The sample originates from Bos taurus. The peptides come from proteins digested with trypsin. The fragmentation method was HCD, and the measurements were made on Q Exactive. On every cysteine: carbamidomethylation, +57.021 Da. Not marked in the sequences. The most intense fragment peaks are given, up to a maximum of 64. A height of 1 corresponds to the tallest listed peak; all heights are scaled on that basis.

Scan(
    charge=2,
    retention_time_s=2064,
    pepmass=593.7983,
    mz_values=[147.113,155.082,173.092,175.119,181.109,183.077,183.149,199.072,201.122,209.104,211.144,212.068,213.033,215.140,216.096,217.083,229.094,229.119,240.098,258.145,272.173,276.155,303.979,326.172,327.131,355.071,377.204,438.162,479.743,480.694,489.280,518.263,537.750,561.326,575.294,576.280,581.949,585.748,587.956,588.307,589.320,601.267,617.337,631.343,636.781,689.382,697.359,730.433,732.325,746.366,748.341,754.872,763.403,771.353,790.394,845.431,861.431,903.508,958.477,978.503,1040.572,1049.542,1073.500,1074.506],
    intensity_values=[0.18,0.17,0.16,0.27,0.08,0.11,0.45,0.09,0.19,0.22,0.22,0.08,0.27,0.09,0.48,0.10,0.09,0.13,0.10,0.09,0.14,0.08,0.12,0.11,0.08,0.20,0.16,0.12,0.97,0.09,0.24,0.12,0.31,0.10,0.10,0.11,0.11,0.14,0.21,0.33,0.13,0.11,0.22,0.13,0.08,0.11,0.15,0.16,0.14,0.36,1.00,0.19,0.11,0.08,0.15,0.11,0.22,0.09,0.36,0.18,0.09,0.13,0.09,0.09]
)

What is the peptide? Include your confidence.
IDPICSQTPR [high, 99%]

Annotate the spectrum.
y1+ 175.119, y2+ 272.173, y5+ 588.307, y6+ 748.341, y7+ 861.431, y8+ 958.477, y8++ 479.743, y9+ 1073.500, b2+ 229.119, b3+ 326.172, a2+ 201.122, y9+ iso1 1074.506
Apparently also in the isolation window: EAADSEHHTLQALTEK (3+), giving y1+ 147.113, y2+ 276.155, y3+ 377.204, y5+ 561.326, y6+ 689.382, y9+ 1040.572